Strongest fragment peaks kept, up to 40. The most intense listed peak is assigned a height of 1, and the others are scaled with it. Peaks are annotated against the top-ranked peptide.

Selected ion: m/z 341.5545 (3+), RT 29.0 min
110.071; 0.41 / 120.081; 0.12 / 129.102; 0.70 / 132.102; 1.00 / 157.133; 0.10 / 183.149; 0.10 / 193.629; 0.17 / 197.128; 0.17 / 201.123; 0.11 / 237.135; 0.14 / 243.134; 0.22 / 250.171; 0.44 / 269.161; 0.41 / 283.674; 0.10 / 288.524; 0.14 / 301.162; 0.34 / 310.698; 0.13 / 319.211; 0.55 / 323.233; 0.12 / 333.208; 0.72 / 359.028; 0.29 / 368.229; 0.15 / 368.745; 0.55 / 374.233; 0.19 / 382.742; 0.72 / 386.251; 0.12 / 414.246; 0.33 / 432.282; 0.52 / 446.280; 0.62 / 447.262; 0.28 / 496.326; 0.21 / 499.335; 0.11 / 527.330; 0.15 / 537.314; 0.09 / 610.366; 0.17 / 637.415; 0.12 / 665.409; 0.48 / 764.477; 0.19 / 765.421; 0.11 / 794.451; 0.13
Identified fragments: y1 +L (132.102); y2 +H (269.161); y3 +V (368.229); y4 +K (496.326); b3 +GSR (301.162); b4 +L (414.246); b5 +I (527.330); b8²⁺ +KVH (446.280); b6-H2O (637.415); b6-H2O²⁺ (319.211); b7-H2O²⁺ (368.745); a4 (386.251); a5 (499.335); internal-VH (237.135); immonium H (110.071)
Suggested sequence: GSRLIKVHL 98%
Modified residues: none
Monoisotopic mass: 1021.6396 Da
Error: +2.0 ppm
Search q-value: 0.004
Species: Homo sapiens
Residues the ladder does not order: G1-R3

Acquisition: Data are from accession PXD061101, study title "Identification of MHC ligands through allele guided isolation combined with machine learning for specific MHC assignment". Species sampled: Homo sapiens. Conditions of this sample: strain: LP-1; material: cell line MHC class I immunopeptides; extract: 50% acetonitrile C18 elution. Data were acquired on peptides that had not been treated with a protease. Which instrument and fragmentation? Q Exactive and HCD.